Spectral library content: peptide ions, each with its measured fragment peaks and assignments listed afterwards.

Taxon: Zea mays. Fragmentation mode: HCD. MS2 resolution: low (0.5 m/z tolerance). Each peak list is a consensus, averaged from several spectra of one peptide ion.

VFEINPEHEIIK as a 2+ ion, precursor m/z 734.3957
919.50 ... 100
865.57 ... 71 "y7"
219.20 ... 61 "a2"
247.15 ... 55 "b2"
979.58 ... 39 "y8"
136.02 ... 39
376.25 ... 38 "b3"
308.12 ... 36
274.21 ... 33
866.56 ... 28 "y7 M+1"
1030.56 ... 27
901.49 ... 26
1092.68 ... 24 "y9"
165.14 ... 23
181.14 ... 23
277.16 ... 22
1143.65 ... 22
246.16 ... 19
606.38 ... 19
720.42 ... 19
1221.69 ... 18 "y10"
324.12 ... 17
639.47 ... 17 "y5"
493.28 ... 17
147.17 ... 17 "y1"
833.58 ... 16
719.48 ... 16
129.35 ... 16
1161.63 ... 15
822.50 ... 15
980.66 ... 15 "y8 M+1"
461.30 ... 15 "a4"
685.08 ... 15 "y11++"
1144.58 ... 15
900.48 ... 14
607.38 ... 14
330.23 ... 13
962.60 ... 13
1222.63 ... 12 "y10 M+1"
562.34 ... 12
421.22 ... 11
175.11 ... 11
902.49 ... 11
433.45 ... 11 "y7++"
275.25 ... 10
197.10 ... 9
1142.60 ... 9
1031.54 ... 9
260.24 ... 9 "y2"
215.17 ... 9
791.46 ... 9
602.50 ... 9
403.24 ... 9
1029.58 ... 9
137.10 ... 8
1048.56 ... 8
325.12 ... 8
1095.59 ... 8 "b9"
130.14 ... 8
725.59 ... 8 "precursor-H2O++"
490.47 ... 8 "y8++"
1093.69 ... 8 "y9 M+1"
249.11 ... 8
460.29 ... 8
Reliability: 0.99

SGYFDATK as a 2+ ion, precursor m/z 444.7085
136.10 ... 100 "Imm-Y"
129.07 ... 47 "y1-H2O"
581.22 ... 37 "y5"
143.10 ... 34
171.05 ... 30
274.07 ... 28
319.13 ... 18 "y3"
260.06 ... 18
434.12 ... 17 "y4"
248.04 ... 17 "y2"
185.10 ... 15
147.07 ... 14 "y1"
117.09 ... 13 "a2"
402.20 ... 12
256.02 ... 11
283.09 ... 11
120.15 ... 11 "Imm-F"
130.04 ... 11
744.25 ... 10 "y6"
145.02 ... 10 "b2"
242.05 ... 9
426.02 ... 9
157.09 ... 9
263.02 ... 9
582.27 ... 9 "y5 M+1"
193.02 ... 8
801.33 ... 8 "y7"
334.06 ... 7
137.08 ... 7
717.39 ... 6
435.13 ... 6 "y4 M+1"
533.14 ... 5
230.13 ... 5 "y2-H2O"
417.10 ... 4 "y4-NH3"
745.28 ... 4 "y6 M+1"
261.08 ... 4
646.30 ... 4
563.19 ... 4 "y5-H2O"
316.07 ... 4
802.30 ... 4 "y7 M+1"
172.10 ... 4
387.14 ... 4
301.13 ... 3 "y3-H2O"
358.98 ... 3
534.17 ... 3
187.12 ... 3
403.27 ... 3
173.05 ... 3
221.05 ... 3
284.03 ... 3
311.16 ... 3
275.09 ... 3
271.15 ... 3
788.40 ... 3
119.11 ... 3
217.09 ... 3
288.01 ... 3
235.04 ... 3
243.16 ... 2
144.09 ... 2
115.11 ... 2
320.23 ... 2
718.37 ... 2
331.19 ... 2
Reliability: 0.99